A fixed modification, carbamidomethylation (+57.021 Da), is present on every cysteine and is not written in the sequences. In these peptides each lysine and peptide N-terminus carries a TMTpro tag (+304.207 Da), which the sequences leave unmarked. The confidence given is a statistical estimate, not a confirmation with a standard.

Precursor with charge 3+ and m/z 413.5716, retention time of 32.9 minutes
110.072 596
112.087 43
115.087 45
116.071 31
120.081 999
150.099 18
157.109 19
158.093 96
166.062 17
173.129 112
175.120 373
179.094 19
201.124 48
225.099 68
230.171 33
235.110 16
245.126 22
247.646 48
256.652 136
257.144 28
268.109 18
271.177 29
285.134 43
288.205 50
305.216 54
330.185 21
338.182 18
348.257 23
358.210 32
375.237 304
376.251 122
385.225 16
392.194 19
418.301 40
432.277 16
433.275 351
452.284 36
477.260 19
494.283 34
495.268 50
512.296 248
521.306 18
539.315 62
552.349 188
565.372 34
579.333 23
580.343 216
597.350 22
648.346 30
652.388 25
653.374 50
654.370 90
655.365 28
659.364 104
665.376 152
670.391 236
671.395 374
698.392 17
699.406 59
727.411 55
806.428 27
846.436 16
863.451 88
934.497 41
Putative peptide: AGFFHSIR (confidence 99%)
Mods: only the fixed ones | Monoisotopic mass: 1237.6892 Da | Intensity explained: 74% | Bonds covered: 7 of 7 | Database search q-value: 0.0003 | Protein match: Ankyrin repeat and LEM domain-containing protein 2 (Ankle2, Q6P1H6) | Protein's organism: Mus musculus | Measured neutral mass: 1237.693 Da
Fragment ions:
110.072 596 immonium H
112.087 43 immonium R-NH3
115.087 45 none
116.071 31 none
120.081 999 immonium F
150.099 18 none
157.109 19 y1-H2O
158.093 96 y1-NH3
166.062 17 none
173.129 112 internal SI-CO
175.120 373 y1
179.094 19 none
201.124 48 internal SI
225.099 68 internal HS
230.171 33 none
235.110 16 none
245.126 22 none
247.646 48 y4-H2O++
256.652 136 y4++
257.144 28 none
268.109 18 none
271.177 29 y2-NH3
285.134 43 internal FH
288.205 50 y2
305.216 54 intact tag
330.185 21 y5++
338.182 18 internal HSI
348.257 23 a1
358.210 32 y3-NH3
375.237 304 y3
376.251 122 b1
385.225 16 none
392.194 19 none
418.301 40 none
432.277 16 none
433.275 351 b2
452.284 36 none
477.260 19 none
494.283 34 y4-H2O
495.268 50 y4-NH3
512.296 248 y4
521.306 18 none
539.315 62 none
552.349 188 a3
565.372 34 none
579.333 23 none
580.343 216 b3
597.350 22 none
648.346 30 none
652.388 25 none
653.374 50 none
654.370 90 none
655.365 28 none
659.364 104 y5
665.376 152 none
670.391 236 none
671.395 374 none
698.392 17 none
699.406 59 none
727.411 55 b4
806.428 27 y6
846.436 16 y7-NH3
863.451 88 y7
934.497 41 none

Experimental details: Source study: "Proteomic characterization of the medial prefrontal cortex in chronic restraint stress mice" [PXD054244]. Organism of origin: Mus musculus. Sample details: material: medial prefrontal cortex. Proteins were cut into peptides with trypsin. The data come from Orbitrap Fusion Lumos.